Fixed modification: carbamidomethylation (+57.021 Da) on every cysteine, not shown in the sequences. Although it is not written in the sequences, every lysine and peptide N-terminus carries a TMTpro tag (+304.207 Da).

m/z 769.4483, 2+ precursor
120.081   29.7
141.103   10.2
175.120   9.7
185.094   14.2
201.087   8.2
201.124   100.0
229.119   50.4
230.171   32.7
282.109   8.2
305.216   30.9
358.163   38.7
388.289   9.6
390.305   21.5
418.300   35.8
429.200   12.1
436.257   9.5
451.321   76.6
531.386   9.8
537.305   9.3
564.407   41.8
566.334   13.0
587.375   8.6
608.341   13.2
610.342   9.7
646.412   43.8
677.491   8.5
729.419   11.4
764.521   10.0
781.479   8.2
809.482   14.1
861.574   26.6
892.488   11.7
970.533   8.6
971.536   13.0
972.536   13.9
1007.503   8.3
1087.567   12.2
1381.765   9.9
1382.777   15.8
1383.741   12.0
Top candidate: LLDYYDK
Confidence: firm, 99%
Next best: none found
Mods: only the fixed ones
Elemental formula: C60[13C]14H114N10[15N]4O20
Monoisotopic mass: 1536.8685 Da
Share of listed intensity explained: 36%
Cleavages seen: 6 of 6
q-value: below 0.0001
Source protein: Malonate--CoA ligase ACSF3, mitochondrial (Acsf3, Q3URE1)
Precursor neutral mass: 1536.882 Da
Peak identities: 451.321 is y1, 729.419 is y3, 892.488 is y4, 1007.503 is y5, 418.300 is b1, 531.386 is b2, 646.412 is b3, 809.482 is b4, 972.536 is b5, 1087.567 is b6, 390.305 is a1, 781.479 is a4, 305.216 is tag ion

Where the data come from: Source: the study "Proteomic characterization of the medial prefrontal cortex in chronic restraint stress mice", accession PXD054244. Sample from Mus musculus. Conditions of this sample: material: medial prefrontal cortex. Protein digestion was performed with trypsin. The peptides were measured on Orbitrap Fusion Lumos.